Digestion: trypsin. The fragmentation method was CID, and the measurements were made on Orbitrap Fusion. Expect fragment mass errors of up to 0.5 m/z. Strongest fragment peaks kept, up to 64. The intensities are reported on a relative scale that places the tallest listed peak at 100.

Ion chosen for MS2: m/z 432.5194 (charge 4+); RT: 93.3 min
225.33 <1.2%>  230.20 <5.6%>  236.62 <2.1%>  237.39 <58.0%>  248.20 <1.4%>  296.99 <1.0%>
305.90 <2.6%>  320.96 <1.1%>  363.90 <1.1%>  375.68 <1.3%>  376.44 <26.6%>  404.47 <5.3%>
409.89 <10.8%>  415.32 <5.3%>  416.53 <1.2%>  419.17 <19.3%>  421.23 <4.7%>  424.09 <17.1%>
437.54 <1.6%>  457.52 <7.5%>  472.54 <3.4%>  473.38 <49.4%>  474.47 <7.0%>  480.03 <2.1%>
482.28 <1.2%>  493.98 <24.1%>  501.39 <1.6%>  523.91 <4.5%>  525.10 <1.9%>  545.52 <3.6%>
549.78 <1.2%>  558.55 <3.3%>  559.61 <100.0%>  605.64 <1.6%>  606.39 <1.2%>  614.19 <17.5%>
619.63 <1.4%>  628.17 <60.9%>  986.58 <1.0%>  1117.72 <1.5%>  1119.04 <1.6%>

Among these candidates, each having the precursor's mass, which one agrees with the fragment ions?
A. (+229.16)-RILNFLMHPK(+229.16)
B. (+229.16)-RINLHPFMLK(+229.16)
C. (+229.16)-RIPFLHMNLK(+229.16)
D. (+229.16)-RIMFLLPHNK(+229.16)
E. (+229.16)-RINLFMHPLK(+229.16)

It's A: (+229.16)-RILNFLMHPK(+229.16). Match counts for b and y ions: 16 for A, 6 for B, 4 for C, 5 for D and 6 for E.

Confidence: secure
Peak labels:
ion	m/z
b7++	559.61
b8++	628.17
y2++	237.39
y2	473.38
y1	376.44
b6++	493.98
b8+++ or y5-NH3++	419.17
y2 iso1	474.47
y7++	558.55
y3++	305.90
b7	1117.72